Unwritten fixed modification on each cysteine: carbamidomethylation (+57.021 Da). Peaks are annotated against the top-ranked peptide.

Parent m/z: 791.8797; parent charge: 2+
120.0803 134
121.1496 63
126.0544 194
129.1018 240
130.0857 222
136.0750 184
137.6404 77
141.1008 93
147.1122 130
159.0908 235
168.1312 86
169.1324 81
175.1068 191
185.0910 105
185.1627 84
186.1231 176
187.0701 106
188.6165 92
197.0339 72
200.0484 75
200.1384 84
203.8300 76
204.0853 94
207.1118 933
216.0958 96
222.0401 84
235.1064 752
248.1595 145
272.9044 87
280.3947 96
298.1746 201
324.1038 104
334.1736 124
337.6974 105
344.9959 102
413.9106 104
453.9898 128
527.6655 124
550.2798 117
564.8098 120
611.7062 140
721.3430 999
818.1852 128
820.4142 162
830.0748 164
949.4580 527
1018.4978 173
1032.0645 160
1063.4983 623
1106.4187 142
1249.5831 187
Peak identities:
147.11,y1
248.16,y2
550.28,y5
721.34,y7
820.41,y8
949.46,y9
1063.50,y10
1249.58,y11
235.11,b2
334.17,b3
129.10,y1-H2O
130.09,y1-NH3
207.11,a2
216.10,int(NT)
120.08,imm. F
159.09,imm. W
Assignment: SFVWNEVGNTSNTK (0.99)
Chemical formula: C69H103N19O24
Calculated mass: 1581.7423 Da
Matched intensity: 58%
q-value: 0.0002
Protein match: Peroxisomal membrane protein PEX31 (PEX31, P53203)
Organism: Saccharomyces cerevisiae
Precursor neutral mass: 1581.745 Da

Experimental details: The origin of the sample is Saccharomyces cerevisiae. Sample details: strain: BY4742 derivative; material: purified oligosaccharyltransferase complex; genotype: OST3 complex only (ost6 deletion, OST3 overexpression, OST4-1D4 tag); extract: tryptic peptides, EndoH deglycosylated. The digestion used trypsin. Fragmentation by HCD; spectra measured on Q Exactive.